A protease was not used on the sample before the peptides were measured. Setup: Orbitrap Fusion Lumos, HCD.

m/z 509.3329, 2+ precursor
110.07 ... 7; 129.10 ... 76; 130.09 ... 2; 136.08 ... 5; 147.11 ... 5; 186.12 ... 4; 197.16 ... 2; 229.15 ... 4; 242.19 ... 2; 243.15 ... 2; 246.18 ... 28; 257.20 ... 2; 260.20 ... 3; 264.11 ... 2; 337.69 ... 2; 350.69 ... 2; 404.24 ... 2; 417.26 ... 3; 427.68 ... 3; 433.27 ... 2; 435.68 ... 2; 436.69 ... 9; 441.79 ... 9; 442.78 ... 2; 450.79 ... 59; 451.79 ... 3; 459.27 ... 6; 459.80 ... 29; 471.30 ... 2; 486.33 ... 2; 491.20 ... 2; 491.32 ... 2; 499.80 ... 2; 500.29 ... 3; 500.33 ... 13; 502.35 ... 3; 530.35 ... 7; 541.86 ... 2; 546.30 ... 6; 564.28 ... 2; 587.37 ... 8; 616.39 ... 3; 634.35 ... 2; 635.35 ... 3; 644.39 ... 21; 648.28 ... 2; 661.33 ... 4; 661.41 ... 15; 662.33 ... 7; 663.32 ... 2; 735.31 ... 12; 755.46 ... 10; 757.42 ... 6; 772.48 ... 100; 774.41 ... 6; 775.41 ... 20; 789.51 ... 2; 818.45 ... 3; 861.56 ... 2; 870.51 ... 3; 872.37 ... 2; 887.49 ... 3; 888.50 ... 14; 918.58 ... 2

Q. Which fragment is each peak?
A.
246.18	y2
861.56	y8
417.26	b3
530.35	b4
587.37	b5
644.39	b6
772.48	b7
450.79	b8²⁺
229.15	y2-NH3
755.46	b7-NH3
441.79	b8-H2O²⁺
502.35	a4
616.39	a6
500.33	prec-H2O²⁺
186.12	int. GK
243.15	int. GGK
257.20	int. KK

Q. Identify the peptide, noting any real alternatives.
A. RLFIGGKKV, probability 99%

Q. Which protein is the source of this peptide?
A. Ceramide glucosyltransferase (UGCG, Q16739), residues 111 to 119.

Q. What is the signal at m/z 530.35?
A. What appears at m/z 530.35 is b4, namely the first 4 residues (RLFI), charge 1+.

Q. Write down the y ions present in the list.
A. y2 and y8.